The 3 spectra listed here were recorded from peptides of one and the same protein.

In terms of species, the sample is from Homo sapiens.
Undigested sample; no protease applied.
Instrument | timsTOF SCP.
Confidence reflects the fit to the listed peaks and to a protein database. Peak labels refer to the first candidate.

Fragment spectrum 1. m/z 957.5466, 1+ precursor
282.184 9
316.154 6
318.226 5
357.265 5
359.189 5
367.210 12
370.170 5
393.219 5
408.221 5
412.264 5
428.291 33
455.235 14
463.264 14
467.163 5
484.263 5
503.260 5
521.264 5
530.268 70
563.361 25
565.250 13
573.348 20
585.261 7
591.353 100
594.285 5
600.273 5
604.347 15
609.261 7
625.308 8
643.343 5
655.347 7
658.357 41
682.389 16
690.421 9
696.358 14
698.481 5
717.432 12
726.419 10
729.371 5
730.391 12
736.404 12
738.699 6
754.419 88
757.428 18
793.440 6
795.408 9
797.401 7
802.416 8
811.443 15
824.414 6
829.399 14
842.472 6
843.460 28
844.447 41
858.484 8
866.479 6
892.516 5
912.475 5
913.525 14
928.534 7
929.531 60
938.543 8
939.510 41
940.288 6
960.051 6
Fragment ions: y3 +YGK = 367.210; y4 +Y = 530.268; y5 +K = 658.357; y6 +V = 757.428; y7 +T = 858.484; b4 = 428.291; b5 +Y = 591.353; b6 +Y = 754.419; b7 +G = 811.443; b5-H2O = 573.348; b6-H2O = 736.404; b7-H2O = 793.440; a5 = 563.361; a6 = 726.419; int. KYY = 455.235
Suggested sequence: VTVKYYGK
Reliability: 0.99
Alternative assignments: none

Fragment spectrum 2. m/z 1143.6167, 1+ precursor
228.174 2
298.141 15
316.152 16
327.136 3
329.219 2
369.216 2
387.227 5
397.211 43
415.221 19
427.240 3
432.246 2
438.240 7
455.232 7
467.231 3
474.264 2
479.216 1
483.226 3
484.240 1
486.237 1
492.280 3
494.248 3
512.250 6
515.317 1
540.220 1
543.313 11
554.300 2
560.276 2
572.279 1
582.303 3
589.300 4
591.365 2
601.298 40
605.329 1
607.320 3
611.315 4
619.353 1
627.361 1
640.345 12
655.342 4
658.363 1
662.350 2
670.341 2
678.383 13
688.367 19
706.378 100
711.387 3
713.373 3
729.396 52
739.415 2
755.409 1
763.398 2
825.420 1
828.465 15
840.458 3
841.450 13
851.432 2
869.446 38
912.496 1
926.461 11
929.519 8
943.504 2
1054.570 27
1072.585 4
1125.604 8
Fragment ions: y4 = 438.240; y5 +Y = 601.298; y6 +K = 729.396; y7 +V = 828.465; y8 +T = 929.519; b3 +DVT = 316.152; b4 +V = 415.221; b5 +K = 543.313; b6 +Y = 706.378; b7 +Y = 869.446; b8 +G = 926.461; b9 +K = 1054.570; y8-NH3 = 912.496; b6-H2O = 688.367; b7-H2O = 851.432; a4 = 387.227; a5 = 515.317; a6 = 678.383; a7 = 841.450; precursor-H2O = 1125.604; int. VK = 228.174; int. YY = 327.136; int. TVK = 329.219; int. KYY = 455.232; int. TVKY = 492.280; int. KYYG = 512.250; int. VKYY = 554.300
Suggested sequence: DVTVKYYGKA
Reliability: 0.99
Alternative assignments: none

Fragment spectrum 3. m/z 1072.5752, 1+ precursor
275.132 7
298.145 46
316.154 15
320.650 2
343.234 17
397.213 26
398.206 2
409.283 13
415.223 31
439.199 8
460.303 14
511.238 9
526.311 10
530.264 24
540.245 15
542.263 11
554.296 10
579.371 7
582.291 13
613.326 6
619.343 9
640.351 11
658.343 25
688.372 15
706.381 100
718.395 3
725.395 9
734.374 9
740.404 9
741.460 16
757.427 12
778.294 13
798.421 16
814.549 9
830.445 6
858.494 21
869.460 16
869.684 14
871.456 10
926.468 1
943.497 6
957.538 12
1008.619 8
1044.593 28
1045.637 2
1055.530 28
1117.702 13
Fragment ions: y4 = 530.264; y5 +K = 658.343; y6 +V = 757.427; y7 +T = 858.494; y8 +V = 957.538; b3 +DVT = 316.154; b4 +V = 415.223; b6 +KY = 706.381; b7 +Y = 869.460; b8 +G = 926.468; y6-NH3 = 740.404; b4-H2O = 397.213; b6-H2O = 688.372; precursor-NH3 = 1055.530; int. VKYY = 554.296
Suggested sequence: DVTVKYYGK
Reliability: 0.99
Alternative assignments: none

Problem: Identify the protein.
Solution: Xaa-Arg dipeptidase (PM20D2, Q8IYS1).

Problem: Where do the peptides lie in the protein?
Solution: DVTVKYYGK (205-213), DVTVKYYGKA (205-214), VTVKYYGK (206-213).

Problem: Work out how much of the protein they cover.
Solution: The protein has 436 residues and they cover 10 of them (2%).